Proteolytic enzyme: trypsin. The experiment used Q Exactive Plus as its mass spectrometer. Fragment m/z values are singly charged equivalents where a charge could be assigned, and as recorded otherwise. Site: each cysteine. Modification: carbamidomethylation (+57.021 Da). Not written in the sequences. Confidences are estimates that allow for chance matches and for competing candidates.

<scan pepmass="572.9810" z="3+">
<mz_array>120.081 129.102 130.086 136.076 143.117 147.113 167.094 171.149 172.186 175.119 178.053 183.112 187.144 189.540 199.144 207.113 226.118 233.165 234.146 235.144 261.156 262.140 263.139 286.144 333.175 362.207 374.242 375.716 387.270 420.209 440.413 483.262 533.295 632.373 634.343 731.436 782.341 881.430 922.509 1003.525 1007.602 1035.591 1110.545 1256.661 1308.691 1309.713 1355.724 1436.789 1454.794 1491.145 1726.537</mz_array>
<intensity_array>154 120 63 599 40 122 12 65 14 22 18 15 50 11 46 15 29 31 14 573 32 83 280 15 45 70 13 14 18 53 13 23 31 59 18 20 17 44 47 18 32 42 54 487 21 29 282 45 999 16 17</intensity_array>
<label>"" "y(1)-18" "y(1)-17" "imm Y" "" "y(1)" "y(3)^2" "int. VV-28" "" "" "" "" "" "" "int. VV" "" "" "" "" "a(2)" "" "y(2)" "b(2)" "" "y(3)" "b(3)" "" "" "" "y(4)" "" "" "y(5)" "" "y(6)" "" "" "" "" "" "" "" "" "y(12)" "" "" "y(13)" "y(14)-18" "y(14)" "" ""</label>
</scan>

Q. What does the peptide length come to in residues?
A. 16 residues.

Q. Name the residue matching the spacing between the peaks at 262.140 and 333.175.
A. The separation is 71.035, consistent with alanine (A) at residue mass 71.037.

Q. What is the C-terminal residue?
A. Lysine (K)

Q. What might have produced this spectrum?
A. YVVVPRPNSATISADK - secure

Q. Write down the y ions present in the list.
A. y1, y2, y3, y4, y5, y6, y12, y13 and y14.

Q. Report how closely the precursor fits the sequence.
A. Against the calculated m/z of 572.9808, the error is +0.3 ppm.